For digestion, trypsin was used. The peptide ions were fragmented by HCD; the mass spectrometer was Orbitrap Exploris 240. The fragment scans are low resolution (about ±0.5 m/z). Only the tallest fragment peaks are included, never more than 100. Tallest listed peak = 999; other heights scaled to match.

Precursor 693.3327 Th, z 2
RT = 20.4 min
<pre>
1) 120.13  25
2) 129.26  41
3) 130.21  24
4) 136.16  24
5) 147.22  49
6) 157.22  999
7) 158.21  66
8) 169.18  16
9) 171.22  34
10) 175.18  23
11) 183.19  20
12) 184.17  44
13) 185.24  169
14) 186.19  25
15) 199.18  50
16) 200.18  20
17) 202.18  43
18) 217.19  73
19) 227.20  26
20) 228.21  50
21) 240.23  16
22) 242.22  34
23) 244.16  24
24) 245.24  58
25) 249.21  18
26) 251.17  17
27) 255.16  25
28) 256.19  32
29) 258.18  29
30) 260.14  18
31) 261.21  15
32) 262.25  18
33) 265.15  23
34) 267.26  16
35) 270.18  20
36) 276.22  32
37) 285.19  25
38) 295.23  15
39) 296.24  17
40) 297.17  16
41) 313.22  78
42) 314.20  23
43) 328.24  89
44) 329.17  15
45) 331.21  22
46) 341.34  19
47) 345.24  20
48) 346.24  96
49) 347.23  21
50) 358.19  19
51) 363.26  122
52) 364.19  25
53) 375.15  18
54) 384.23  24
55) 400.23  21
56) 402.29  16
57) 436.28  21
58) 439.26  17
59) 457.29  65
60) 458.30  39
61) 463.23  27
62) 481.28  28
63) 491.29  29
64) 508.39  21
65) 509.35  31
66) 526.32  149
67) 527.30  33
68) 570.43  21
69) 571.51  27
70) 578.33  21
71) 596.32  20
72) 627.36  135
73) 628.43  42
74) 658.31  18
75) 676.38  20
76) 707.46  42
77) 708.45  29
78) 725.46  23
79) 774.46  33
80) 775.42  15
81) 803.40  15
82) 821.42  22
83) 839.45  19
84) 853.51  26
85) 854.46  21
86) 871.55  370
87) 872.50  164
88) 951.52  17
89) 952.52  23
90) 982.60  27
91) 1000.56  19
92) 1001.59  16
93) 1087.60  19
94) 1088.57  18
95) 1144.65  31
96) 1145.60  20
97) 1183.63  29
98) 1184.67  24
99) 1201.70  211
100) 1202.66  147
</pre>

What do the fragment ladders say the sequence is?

The precursor, m/z 693.3327 with charge state 2+, has neutral mass 1384.651 Da.

From the C-terminus, the y series, with water plus one proton (19.018) as its origin:
y1 147.22: +128.20 = K/Q
y2 276.22: +129.00 = E
y3 363.26: +87.04 = S
y4 526.32: +163.06 = Y
y5 627.36: +101.04 = T
y6 774.46: +147.10 = F
y7 871.55: +97.09 = P
y(n) 1144.65: +273.10 = a gap that fits S + W (order open)
y(n) 1201.70: +57.05 = G
Remaining mass between the last y ion and MH+: 183.96 = a gap that fits A + L/I, or P + S (order open)

Take a proton (1.007) as the start and read the b series from the N-terminus:
b2 185.24: +184.23 = a gap that fits A + L/I, or P + S (order open)
b3 242.22: +56.98 = G

So far the sequence reads [184.23 Da]G[273.10 Da]PFTYSE(K/Q), with masses in place of the unread parts.

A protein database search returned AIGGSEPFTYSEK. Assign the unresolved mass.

- AI: calculated 184.121, observed 184.23
- GSE: calculated 273.096, observed 273.10
Its calculated mass is 1384.651 Da, and the precursor gives 1384.651.

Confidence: very strong, 99%
Peak annotations: {"a2": 157.22, "y7": 871.55, "y11": 1201.70, "b2": 185.24, "y7 iso1": 872.50, "y4": 526.32, "y11 iso1": 1202.66, "y5": 627.36, "y3": 363.26, "y3-NH3": 346.24, "y1": 147.22, "y5 iso1": 628.43, "y1-H2O": 129.26, "b3": 242.22, "y6": 774.46, "y4 iso1": 527.30, "y2": 276.22, "y10": 1144.65, "y4-NH3": 509.35, "y11-H2O": 1183.63, "y8-H2O": 982.60, "y7-H2O": 853.51, "y3 iso1": 364.19, "imm(F)": 120.13, "imm(Y)": 136.16, "y4-H2O": 508.39, "y7++": 436.28, "y3-H2O": 345.24, "y10 iso1": 1145.60, "y6 iso1": 775.42}